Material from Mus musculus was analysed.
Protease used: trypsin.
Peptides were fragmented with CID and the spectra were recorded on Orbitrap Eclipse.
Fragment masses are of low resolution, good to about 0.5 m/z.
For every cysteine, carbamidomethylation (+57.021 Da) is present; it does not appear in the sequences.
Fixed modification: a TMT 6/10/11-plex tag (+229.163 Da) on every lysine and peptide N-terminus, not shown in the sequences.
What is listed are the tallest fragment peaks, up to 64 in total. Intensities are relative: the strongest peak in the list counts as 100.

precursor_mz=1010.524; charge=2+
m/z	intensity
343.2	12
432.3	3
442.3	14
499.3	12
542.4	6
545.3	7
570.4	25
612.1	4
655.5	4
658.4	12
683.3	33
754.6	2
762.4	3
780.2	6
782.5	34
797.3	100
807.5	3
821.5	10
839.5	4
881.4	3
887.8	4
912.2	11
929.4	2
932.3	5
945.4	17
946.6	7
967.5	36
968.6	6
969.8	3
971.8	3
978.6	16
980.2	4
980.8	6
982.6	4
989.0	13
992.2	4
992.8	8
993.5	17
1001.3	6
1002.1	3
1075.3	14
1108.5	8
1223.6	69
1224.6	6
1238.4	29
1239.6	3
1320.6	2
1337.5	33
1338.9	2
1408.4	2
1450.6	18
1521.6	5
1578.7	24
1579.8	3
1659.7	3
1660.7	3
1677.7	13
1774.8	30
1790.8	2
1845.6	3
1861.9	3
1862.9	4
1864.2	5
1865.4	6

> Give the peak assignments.
612.1,y5
797.3,y7 +GQ
912.2,y8 +D
1075.3,y9 +Y
1238.4,y10 +Y
1337.5,y11 +V
1450.6,y12 +I
1521.6,y13 +A
1578.7,y14 +G
1677.7,y15 +V
839.5,y15 2+
343.2,b1 +L
442.3,b2 +V
499.3,b3 +G
570.4,b4 +A
683.3,b5 +I
782.5,b6 +V
945.4,b7 +Y
1108.5,b8 +Y
1223.6,b9 +D
1774.8,b14
1320.6,y11-NH3
821.5,b13-H2O 2+
542.4,a4
655.5,a5
754.6,a6
946.6,b7 iso1
1224.6,b9 iso1
1239.6,y10 iso1
1579.8,y14 iso1

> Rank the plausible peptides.
LVGAIVYYDGQHNDAR
Chance of being right: 0.99